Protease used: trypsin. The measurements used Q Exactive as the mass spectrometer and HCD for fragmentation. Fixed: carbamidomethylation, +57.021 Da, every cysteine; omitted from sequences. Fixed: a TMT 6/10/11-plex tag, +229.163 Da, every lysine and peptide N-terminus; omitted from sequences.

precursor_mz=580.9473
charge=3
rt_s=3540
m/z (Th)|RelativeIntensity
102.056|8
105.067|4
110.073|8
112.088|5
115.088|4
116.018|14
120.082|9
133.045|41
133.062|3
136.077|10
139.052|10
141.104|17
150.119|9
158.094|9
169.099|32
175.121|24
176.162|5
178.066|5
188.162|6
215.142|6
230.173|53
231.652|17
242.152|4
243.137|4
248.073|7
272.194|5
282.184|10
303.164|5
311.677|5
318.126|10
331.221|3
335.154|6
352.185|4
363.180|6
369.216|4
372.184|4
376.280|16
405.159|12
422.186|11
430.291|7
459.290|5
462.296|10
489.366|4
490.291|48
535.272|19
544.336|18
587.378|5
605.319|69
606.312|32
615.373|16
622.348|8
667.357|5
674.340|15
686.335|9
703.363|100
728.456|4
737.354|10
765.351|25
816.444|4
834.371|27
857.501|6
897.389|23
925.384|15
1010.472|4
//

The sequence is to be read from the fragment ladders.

The precursor ion at m/z 580.9473 carries charge 3+, so its neutral mass is 1739.820 Da.

From the C-terminus, the y series, with water plus one proton (19.018) as its origin:
y1 175.121: +156.103 = R
y2 335.154: +160.033 = C(+57.02)
y3 422.186: +87.032 = S
y4 535.272: +113.086 = L/I
y5 606.312: +71.040 = A
y6 703.363: +97.051 = P
y7 816.444: +113.081 = L/I
From the last y ion up to MH+: 924.38 = a stretch of undetermined residues

b ladder as read from the N-terminus, with a proton (1.007) as the base:
b2 490.291: +489.284 = possibly L/I + M(+15.99), or P + Y, after taking off the terminal +229.16 (order not shown)
b3 605.319: +115.028 = perhaps D
b4 765.351: +160.032 = C(+57.02)
b5 925.384: +160.033 = C(+57.02)

Together the steps give <gap 489.284><gap 115.028>CCLPALSCR, with each open stretch written as its mass. Each L may be isoleucine.

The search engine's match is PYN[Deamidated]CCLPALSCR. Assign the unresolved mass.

The gap of 489.284 is [TMT6plex]-PY, calculated 489.279.
The gap of 115.028 is N[Deamidated], calculated 115.027.
The peptide's calculated mass is 1739.800 Da.

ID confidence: 0.99
Annotation:
- 112.088: imm R-NH3
- 133.045: imm C(cam)
- 136.077: imm Y
- 141.104: internal PA-CO
- 158.094: y1-NH3
- 169.099: internal PA
- 175.121: y1
- 230.173: tag ion
- 248.073: internal SC
- 282.184: internal LPA
- 318.126: y2-NH3
- 335.154: y2
- 352.185: y6++
- 369.216: internal PALS
- 405.159: y3-NH3
- 422.186: y3
- 462.296: a2
- 490.291: b2
- 535.272: y4
- 605.319: b3
- 606.312: y5
- 686.335: y6-NH3
- 703.363: y6
- 737.354: a4
- 765.351: b4
- 816.444: y7
- 897.389: a5
- 925.384: b5